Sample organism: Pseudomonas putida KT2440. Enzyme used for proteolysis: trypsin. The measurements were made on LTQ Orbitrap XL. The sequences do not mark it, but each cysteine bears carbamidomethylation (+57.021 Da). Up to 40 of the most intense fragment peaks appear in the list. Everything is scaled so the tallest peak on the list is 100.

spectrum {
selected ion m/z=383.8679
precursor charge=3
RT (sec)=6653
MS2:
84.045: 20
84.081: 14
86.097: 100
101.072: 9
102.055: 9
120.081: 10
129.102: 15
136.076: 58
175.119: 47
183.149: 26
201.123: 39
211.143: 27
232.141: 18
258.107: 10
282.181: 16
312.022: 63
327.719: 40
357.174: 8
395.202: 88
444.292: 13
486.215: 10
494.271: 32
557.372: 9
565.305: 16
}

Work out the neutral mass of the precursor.
1148.582 Da, the result of (m/z minus 1.00728) times 3.

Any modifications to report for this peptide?
The answer is no.

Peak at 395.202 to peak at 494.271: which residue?
Gap: 99.069 | Match: valine (V) | Residue mass: 99.068

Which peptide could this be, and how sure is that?
DLQEVAVYGR
Assignment confidence: confident

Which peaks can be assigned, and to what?
immonium E-H2O (84.045), immonium L/I (86.097), immonium Q (101.072), immonium E (102.055), immonium Y (136.076), y1+ (175.119), a2+ (201.123), y2+ (232.141), internal-QE (258.107), b3+ (357.174), y3+ (395.202), b4+ (486.215), y4+ (494.271), y5+ (565.305)

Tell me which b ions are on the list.
b3 and b4.

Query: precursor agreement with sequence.
Calculated m/z 383.8681 implies an error of -0.6 ppm.